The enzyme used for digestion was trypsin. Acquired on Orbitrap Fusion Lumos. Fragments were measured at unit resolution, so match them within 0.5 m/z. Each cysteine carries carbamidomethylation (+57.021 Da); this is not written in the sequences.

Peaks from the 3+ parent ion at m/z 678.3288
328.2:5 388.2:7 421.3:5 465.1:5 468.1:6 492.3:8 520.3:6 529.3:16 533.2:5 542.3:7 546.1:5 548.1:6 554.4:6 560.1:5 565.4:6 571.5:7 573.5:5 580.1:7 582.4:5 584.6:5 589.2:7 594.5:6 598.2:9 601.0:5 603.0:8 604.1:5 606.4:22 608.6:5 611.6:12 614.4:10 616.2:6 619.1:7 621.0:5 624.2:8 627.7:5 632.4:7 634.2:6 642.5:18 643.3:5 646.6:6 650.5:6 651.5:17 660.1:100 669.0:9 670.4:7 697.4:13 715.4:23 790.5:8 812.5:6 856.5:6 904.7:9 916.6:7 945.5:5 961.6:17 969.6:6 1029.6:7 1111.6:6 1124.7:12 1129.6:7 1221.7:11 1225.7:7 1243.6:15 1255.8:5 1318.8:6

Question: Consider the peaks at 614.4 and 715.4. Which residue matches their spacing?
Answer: The spacing of 101.0 matches threonine (T), whose residue mass is 101.0.

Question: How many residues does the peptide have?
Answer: Its length is 19 residues.

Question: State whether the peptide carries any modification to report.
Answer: The answer is no.

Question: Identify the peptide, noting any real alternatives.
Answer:
* ASNDPETPPYGNIANAVFR (secure, 99%)

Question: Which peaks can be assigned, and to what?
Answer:
y3	421.3
y4	492.3
y5	606.4
y7	790.5
y8	904.7
y9	961.6
y10	1124.7
y11	1221.7
y11++	611.6
y12	1318.8
y12++	660.1
b4	388.2
b6	614.4
b7	715.4
b8	812.5
b11	1129.6
b11++	565.4
b12	1243.6
b17++	856.5
y11-NH3++	603.0
b7-H2O	697.4
b11-H2O	1111.6